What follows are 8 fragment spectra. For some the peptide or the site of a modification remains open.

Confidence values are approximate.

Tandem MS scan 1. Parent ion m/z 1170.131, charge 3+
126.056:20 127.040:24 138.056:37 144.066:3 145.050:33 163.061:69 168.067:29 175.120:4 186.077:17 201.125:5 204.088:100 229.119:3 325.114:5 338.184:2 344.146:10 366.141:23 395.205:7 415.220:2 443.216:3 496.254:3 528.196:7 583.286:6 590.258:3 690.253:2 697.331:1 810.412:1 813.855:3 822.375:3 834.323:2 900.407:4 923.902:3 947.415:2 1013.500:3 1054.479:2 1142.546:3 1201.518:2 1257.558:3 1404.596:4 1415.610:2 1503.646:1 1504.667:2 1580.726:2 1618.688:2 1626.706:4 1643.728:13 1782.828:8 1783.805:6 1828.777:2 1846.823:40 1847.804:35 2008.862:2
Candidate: DIDVM[Oxidation]DELN[Glycan:HexNAc2Hex9]STGYR, probability 0.90
Labelled peaks: ox HexNAc fragment = 138.056 | ox HexNAc fragment = 144.066 | ox HexNAc-2H2O = 168.067 | y1 = 175.120 | ox HexNAc-H2O = 186.077 | a2 = 201.125 | ox HexNAc = 204.088 | b2 = 229.119 | y2 = 338.184 | b3 = 344.146 | ox HexHexNAc = 366.141 | y3 = 395.205 | a4 = 415.220 | b4 = 443.216 | y4 = 496.254 | ox Hex2HexNAc = 528.196 | y5 = 583.286 | b5 = 590.258 | y6 = 697.331 | y7 = 810.412 | Y0(2+) = 822.375 | b7 = 834.323 | Y1(2+) = 923.902 | b8 = 947.415 | y9 = 1054.479 | y10 = 1201.518 | y12 = 1415.610 | Y0 = 1643.728 | Y1 = 1846.823

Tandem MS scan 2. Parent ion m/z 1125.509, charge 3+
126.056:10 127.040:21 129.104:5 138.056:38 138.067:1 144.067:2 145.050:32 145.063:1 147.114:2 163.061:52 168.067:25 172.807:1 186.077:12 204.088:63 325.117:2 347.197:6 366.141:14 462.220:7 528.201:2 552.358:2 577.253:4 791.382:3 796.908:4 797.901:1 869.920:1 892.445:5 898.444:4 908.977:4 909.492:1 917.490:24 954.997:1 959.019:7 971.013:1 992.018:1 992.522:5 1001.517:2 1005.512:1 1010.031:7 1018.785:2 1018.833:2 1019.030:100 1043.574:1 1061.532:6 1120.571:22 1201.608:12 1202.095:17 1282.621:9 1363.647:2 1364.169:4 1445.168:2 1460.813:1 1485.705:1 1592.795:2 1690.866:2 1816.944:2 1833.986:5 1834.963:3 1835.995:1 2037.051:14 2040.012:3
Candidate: KIGPGVYNLTTLDDAEK with an N-glycan of about 1541 Da, composition not settled, probability 0.90
Labelled peaks: y1-H2O = 129.104 | ox HexNAc fragment = 138.056 | ox HexNAc fragment = 144.067 | y1 = 147.114 | ox HexNAc-2H2O = 168.067 | ox HexNAc-H2O = 186.077 | ox HexNAc = 204.088 | y3 = 347.197 | ox HexHexNAc = 366.141 | y4 = 462.220 | ox Hex2HexNAc = 528.201 | b6 = 552.358 | y5 = 577.253 | y7 = 791.382 | y15(2+) = 796.908 | Y0(2+) = 917.490 | y9 = 1005.512 | Y1(2+) = 1019.030 | b10 = 1043.574 | Y2(2+) = 1120.571 | Y3(2+) = 1201.608 | y11 = 1282.621 | y12-H2O = 1363.647 | y15 = 1592.795 | Y0 = 1833.986 | Y1 = 2037.051

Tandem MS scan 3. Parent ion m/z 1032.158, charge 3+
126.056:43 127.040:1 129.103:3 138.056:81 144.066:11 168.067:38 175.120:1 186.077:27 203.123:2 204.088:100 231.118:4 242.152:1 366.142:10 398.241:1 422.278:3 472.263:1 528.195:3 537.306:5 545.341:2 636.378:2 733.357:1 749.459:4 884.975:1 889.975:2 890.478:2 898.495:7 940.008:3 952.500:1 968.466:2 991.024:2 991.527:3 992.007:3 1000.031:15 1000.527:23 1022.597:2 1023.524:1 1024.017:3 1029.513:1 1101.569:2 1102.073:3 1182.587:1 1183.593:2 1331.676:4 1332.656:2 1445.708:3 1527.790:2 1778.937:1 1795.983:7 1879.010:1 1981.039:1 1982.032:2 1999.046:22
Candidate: VMIQSTNSSVLVDFKK plus an N-glycan near 1298 Da; its composition is open, probability 0.90
Labelled peaks: y1-H2O = 129.103 | ox HexNAc fragment = 138.056 | ox HexNAc fragment = 144.066 | ox HexNAc-2H2O = 168.067 | ox HexNAc-H2O = 186.077 | a2 = 203.123 | ox HexNAc = 204.088 | b2 = 231.118 | int(IQ) = 242.152 | ox HexHexNAc = 366.142 | y3 = 422.278 | b4 = 472.263 | ox Hex2HexNAc = 528.195 | y4 = 537.306 | y5 = 636.378 | y6 = 749.459 | Y0(2+) = 898.495 | Y1(2+) = 1000.031 | Y1(2+) iso1 = 1000.527 | y9 = 1022.597 | b10-H2O = 1029.513 | Y2(2+) = 1101.569 | Y2(2+) iso1 = 1102.073 | Y3(2+) = 1182.587 | Y0 = 1795.983 | Y1 = 1999.046

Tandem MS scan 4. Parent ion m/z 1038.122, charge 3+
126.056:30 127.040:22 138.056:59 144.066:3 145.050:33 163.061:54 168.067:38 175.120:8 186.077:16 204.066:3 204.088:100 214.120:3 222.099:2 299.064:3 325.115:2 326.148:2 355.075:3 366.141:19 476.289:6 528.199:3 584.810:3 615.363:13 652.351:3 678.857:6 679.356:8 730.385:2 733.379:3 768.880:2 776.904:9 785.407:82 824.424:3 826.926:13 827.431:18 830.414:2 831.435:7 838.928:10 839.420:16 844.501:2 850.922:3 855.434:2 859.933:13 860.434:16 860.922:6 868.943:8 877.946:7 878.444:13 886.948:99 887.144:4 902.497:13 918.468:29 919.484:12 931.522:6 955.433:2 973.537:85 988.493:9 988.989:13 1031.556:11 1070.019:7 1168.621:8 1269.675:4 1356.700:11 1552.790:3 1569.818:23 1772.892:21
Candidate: N[Glycan:HexNAc2Hex7]VSTHISTDNVNIR at M+2, probability 0.90
Labelled peaks: ox HexNAc fragment = 138.056 | ox HexNAc fragment = 144.066 | ox HexNAc-2H2O = 168.067 | y1 = 175.120 | ox HexNAc-H2O = 186.077 | ox HexNAc = 204.088 | b2 = 214.120 | int(STH) = 326.148 | ox HexHexNAc = 366.141 | ox Hex2HexNAc = 528.199 | y10(2+) = 584.810 | y5 = 615.363 | b6 = 652.351 | y12(2+) = 678.857 | y12(2+) iso1 = 679.356 | y6 = 730.385 | Y0(2+) = 785.407 | y7 = 831.435 | Y1(2+) = 886.948 | y8 = 918.468 | Y2(2+) = 988.493 | Y2(2+) iso1 = 988.989 | y9 = 1031.556 | y10 = 1168.621 | y11 = 1269.675 | y12 = 1356.700 | Y0 = 1569.818 | Y1 = 1772.892

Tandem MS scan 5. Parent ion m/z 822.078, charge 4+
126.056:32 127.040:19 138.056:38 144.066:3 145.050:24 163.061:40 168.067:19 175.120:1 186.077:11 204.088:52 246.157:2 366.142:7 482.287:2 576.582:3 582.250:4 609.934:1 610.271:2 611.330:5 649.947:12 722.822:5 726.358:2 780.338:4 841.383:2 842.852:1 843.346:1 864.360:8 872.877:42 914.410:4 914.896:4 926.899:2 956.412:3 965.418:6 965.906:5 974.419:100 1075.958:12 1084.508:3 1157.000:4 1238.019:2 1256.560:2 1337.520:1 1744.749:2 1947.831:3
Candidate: ANDSTGDKDDDEHVAR with an N-glycan of about 1541 Da, composition not settled, probability 0.90
Labelled peaks: ox HexNAc fragment = 138.056 | ox HexNAc fragment = 144.066 | ox HexNAc-2H2O = 168.067 | y1 = 175.120 | ox HexNAc-H2O = 186.077 | ox HexNAc = 204.088 | y2 = 246.157 | ox HexHexNAc = 366.142 | y4 = 482.287 | Y0(3+) = 582.250 | y5 = 611.330 | Y1(3+) = 649.947 | y13(2+) = 722.822 | y6 = 726.358 | y14(2+) = 780.338 | y7 = 841.383 | Y0(2+) = 872.877 | y8 = 956.412 | Y1(2+) = 974.419 | Y2(2+) = 1075.958 | y9 = 1084.508 | Y4(2+) = 1238.019 | y11 = 1256.560 | Y0 = 1744.749 | Y1 = 1947.831

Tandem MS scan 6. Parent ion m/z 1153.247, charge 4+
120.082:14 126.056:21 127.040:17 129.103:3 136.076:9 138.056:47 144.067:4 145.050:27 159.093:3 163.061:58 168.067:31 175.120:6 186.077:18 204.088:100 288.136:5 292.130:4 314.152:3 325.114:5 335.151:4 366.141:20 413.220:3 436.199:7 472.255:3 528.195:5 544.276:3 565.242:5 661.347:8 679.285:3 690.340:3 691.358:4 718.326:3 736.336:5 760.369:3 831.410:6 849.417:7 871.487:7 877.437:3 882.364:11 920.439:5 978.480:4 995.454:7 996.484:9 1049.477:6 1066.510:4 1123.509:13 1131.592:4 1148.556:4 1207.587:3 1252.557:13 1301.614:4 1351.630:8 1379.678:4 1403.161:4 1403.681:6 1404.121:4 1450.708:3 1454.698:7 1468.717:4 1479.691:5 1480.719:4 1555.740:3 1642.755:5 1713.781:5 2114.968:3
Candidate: not identified

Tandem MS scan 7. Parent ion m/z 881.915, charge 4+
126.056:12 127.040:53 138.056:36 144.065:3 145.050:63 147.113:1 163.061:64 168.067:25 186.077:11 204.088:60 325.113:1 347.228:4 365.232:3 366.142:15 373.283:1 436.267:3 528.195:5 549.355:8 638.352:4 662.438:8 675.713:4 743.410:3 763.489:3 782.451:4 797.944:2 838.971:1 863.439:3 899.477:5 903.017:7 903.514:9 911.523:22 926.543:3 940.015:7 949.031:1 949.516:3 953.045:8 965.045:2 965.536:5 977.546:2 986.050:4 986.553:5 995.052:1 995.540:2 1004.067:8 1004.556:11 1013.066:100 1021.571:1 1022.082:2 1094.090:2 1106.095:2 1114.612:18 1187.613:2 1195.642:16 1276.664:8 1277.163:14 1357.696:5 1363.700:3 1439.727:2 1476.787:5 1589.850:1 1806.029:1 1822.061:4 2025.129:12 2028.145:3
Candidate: KVHAILTYN[Glycan:HexNAc2Hex8]GTNHLIK, probability 0.90
Labelled peaks: ox HexNAc fragment = 138.056 | ox HexNAc fragment = 144.065 | y1 = 147.113 | ox HexNAc-2H2O = 168.067 | ox HexNAc-H2O = 186.077 | ox HexNAc = 204.088 | b3 = 365.232 | ox HexHexNAc = 366.142 | y3 = 373.283 | b4 = 436.267 | ox Hex2HexNAc = 528.195 | b5 = 549.355 | b6 = 662.438 | Y1(3+) = 675.713 | Y2(3+) = 743.410 | b7 = 763.489 | y7 = 782.451 | y14(2+) = 797.944 | y15-NH3(2+) = 838.971 | Y0(2+) = 911.523 | b8 = 926.543 | Y1(2+) = 1013.066 | Y2(2+) = 1114.612 | Y3(2+) = 1195.642 | Y4(2+) = 1276.664 | Y4(2+) iso1 = 1277.163 | Y5(2+) = 1357.696 | Y0 = 1822.061 | Y1 = 2025.129

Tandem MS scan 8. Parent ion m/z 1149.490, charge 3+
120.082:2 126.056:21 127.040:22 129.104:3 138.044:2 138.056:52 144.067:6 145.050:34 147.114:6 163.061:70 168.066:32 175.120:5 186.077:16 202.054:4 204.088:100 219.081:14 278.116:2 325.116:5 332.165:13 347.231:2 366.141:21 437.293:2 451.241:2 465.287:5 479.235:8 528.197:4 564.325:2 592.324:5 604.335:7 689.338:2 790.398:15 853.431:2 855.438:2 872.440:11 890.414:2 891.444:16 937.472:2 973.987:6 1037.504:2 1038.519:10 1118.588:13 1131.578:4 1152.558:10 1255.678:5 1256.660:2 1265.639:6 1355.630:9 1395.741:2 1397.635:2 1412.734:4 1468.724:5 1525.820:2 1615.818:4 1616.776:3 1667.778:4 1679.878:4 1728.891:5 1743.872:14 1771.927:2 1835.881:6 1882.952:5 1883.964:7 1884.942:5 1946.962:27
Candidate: AM[Oxidation]LFIN[Glycan:HexNAc2Hex8]FTGEGAESLK, probability 0.90
Labelled peaks: imm F = 120.082 | y1-H2O = 129.104 | ox HexNAc fragment = 138.056 | ox HexNAc fragment = 144.067 | y1 = 147.114 | ox HexNAc-2H2O = 168.066 | ox HexNAc-H2O = 186.077 | ox HexNAc = 204.088 | b2 = 219.081 | b3 = 332.165 | y3 = 347.231 | ox HexHexNAc = 366.141 | a4 = 451.241 | b4 = 479.235 | ox Hex2HexNAc = 528.197 | a5 = 564.325 | b5 = 592.324 | y6 = 604.335 | b6-NH3 = 689.338 | y8 = 790.398 | b7 = 853.431 | Y0(2+) = 872.440 | y9 = 891.444 | Y1(2+) = 973.987 | y10 = 1038.519 | y11 = 1152.558 | y12 = 1265.639 | b13 = 1397.635 | y14 = 1525.820 | Y0 = 1743.872 | Y1 = 1946.962

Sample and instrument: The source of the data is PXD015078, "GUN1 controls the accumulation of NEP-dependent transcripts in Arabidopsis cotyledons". This sample is of Arabidopsis thaliana origin. Peptides were produced with trypsin as the protease. Recorded on Q Exactive.